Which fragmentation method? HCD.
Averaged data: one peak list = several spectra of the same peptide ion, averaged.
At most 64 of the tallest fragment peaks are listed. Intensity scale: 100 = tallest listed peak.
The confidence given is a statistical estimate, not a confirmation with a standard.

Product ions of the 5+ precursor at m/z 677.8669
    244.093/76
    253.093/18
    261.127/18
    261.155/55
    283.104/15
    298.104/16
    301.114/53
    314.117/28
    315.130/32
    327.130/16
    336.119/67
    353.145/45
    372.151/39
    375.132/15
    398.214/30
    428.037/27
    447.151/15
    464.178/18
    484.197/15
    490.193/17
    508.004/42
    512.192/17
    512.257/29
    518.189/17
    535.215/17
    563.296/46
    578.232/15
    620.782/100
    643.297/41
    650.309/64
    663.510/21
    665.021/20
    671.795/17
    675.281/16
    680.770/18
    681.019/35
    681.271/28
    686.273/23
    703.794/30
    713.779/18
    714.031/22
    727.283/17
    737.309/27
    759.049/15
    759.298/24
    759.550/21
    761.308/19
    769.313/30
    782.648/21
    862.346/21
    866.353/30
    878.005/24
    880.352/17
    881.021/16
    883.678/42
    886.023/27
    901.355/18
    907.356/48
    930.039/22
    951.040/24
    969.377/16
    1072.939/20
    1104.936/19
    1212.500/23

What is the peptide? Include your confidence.
YGDQAMAGMDHSQMMGHMGHGNM[+15.9949]NHMNHGGK, probable

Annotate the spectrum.
ion	m/z
b3	336.119
y3	261.155
int GDQ	301.114
y25^3+	907.356
y24^3+	883.678
y6	643.297
int GDQA	372.151
int DQA	315.130
y16^2+	866.353
y4	398.214
y14^2+	769.313
y13^2+	703.794
y5	512.257
y14-CH4SO^2+	737.309
y26^3+	951.040
y11	1212.500
y21^3+	782.648
y20-CH4SO^2+	1072.939
y20^2+	1104.936
b4	464.178
b5	535.215
y13-CH4SO^2+	671.795
b5-NH3	518.189
y12^2+	675.281
b4-NH3	447.151
int HSQM	484.197
int AGMD	375.132

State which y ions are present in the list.
y3, y4, y5, y6, y11, y12, y13, y14, y16, y20, y21, y24, y25 and y26.

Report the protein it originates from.
Multicopper oxidase CueO (cueO, P36649), residues 371 to 401.